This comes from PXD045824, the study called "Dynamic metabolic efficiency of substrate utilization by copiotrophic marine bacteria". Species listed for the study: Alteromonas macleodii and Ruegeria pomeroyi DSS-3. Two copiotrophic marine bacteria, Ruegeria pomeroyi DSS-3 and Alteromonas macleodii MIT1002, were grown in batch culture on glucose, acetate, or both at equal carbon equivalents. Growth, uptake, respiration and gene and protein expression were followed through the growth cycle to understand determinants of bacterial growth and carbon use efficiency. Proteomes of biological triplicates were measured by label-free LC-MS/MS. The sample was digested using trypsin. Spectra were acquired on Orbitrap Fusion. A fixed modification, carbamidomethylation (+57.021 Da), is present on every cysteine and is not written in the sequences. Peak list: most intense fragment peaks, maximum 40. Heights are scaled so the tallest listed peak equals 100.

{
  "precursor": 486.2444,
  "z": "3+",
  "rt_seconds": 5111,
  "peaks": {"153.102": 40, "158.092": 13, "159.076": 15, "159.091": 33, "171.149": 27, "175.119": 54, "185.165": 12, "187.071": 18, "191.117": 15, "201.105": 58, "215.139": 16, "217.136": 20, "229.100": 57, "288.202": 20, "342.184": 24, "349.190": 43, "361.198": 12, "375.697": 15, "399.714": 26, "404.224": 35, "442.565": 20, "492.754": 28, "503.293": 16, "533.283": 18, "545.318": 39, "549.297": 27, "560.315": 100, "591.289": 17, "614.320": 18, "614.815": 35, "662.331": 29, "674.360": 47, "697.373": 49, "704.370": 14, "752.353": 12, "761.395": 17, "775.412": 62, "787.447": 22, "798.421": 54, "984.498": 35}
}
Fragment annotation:
mz,ion
158.09,y1-NH3
159.08,int. TG
159.09,immonium W
175.12,y1
201.11,a2
229.10,b2
342.18,int. PML
349.19,y7^2
399.71,y8^2
404.22,y4
442.57,y12^3
492.75,y9^2
503.29,y5
549.30,y10^2
560.32,y6
614.82,y11^2
697.37,y7
798.42,y8
984.50,y9
Suggested sequence: MPMLWTHGVATGR
Posterior probability: 99%
Modifications: none | Intensity explained: 60% | Protein: D-hydantoinase/dihydropyrimidinase (hydA, Q5LSI5) | Position in protein: 343-355 | Order not shown by the fragments: A10-G12